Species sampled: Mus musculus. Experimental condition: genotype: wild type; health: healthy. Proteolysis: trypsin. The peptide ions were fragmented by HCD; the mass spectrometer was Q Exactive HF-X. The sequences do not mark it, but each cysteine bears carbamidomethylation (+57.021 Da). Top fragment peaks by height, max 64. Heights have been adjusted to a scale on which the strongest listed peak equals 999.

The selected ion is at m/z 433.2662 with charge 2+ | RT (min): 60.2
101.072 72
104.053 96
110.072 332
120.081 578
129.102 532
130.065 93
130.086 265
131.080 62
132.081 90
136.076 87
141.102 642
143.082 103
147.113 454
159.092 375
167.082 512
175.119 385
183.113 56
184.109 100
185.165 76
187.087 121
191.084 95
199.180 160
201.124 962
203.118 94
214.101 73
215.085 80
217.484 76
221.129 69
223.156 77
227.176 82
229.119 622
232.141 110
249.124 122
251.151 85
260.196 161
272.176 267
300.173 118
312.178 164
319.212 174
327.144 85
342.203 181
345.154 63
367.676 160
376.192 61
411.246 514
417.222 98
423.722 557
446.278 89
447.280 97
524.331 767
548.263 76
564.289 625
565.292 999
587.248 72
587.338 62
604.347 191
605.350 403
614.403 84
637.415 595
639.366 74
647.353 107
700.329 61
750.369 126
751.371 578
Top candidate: DLLLVHR, 95%
Precursor error: -0.3 ppm; Explained intensity: 31%; Cleavages seen: 5 of 6; Residues the ladder does not order: D1-L2
Identified fragments:
  110.07 imm(H)
  175.12 y1
  201.12 a2
  229.12 b2
  312.18 y2
  319.21 y5^2
  342.20 b3
  411.25 y3
  524.33 y4
  637.42 y5